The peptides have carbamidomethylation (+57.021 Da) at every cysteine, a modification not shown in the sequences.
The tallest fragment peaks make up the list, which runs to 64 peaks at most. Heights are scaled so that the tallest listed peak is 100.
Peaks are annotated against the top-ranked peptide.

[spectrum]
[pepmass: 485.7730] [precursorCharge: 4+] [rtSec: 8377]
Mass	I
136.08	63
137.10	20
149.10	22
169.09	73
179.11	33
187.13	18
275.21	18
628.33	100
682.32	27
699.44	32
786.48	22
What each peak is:
628.33	b6
699.44	y6
786.48	y7
275.21	y2
Possible sequences:
- DGLKDVVDALQSPLVDKK - 60%
Measured neutral mass: 1939.063 Da

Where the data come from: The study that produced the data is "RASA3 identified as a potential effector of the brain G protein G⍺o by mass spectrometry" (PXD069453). The biological material was derived from Mus musculus. The sample: material: whole brain lysate immunoprecipitate; treatment: anti-Gαo IP, GDP; dose: 100 µM nucleotide; extract: gel plug in-gel tryptic digest. Digestion was done with trypsin. Recorded on Q Exactive Plus.